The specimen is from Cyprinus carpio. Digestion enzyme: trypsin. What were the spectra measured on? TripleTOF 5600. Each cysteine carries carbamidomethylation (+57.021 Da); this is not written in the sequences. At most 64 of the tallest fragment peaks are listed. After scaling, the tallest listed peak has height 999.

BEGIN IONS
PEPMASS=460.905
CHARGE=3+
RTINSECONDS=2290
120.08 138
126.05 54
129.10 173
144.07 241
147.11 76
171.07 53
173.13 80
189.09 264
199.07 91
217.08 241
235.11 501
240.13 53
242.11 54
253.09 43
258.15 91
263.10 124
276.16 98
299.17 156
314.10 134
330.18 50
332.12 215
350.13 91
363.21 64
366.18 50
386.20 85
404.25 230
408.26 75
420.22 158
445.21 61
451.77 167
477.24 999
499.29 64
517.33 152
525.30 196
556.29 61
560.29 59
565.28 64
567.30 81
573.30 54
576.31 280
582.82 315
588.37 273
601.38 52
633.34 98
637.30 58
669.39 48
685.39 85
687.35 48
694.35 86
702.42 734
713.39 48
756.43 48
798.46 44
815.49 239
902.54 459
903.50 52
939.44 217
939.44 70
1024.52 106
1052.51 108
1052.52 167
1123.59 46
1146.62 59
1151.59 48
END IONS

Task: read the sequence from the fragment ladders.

Precursor m/z 460.905 at 3+ works out to 1379.693 Da neutral mass.

The y series is read from the C-terminus and starts from water plus a proton (19.018):
y1 147.11: +128.09 = K
y2 276.16: +129.05 = E
y3 404.25: +128.09 = K
y4 517.33: +113.08 = L/I
y5 588.37: +71.04 = A
y6 702.42: +114.05 = N
y7 815.49: +113.07 = L/I
y8 902.54: +87.05 = S
From the last y ion to the whole peptide (MH+): 478.16 = a gap that this step does not resolve

These singly charged ions give only part of the sequence: [478.16 Da]SLNALKEK. Mass does not tell L from I, so L stands for either.

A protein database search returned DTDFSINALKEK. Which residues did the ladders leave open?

478.16 = DTDF (calculated 478.170)
Calculated mass 1379.693 Da; observed 1379.693 Da.

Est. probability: 99%
Ion assignments: 702.42 -> y6, 235.11 -> int FS, 902.54 -> y8, 582.82 -> y10++, 588.37 -> y5, 189.09 -> a2, 217.08 -> b2, 815.49 -> y7, 404.25 -> y3, 332.12 -> int DFS-H2O, 525.30 -> y9++, 129.10 -> y1-H2O, 451.77 -> y8++, 299.17 -> int INA, 517.33 -> y4, 120.08 -> immonium F, 314.10 -> b3-H2O, 263.10 -> int DF, 276.16 -> y2, 633.34 -> y11++, 199.07 -> b2-H2O, 258.15 -> y2-H2O, 350.13 -> int DFS, 386.20 -> int SINA, 685.39 -> y6-NH3, 147.11 -> y1, 408.26 -> y7++, 1146.62 -> y10-H2O, 798.46 -> y7-NH3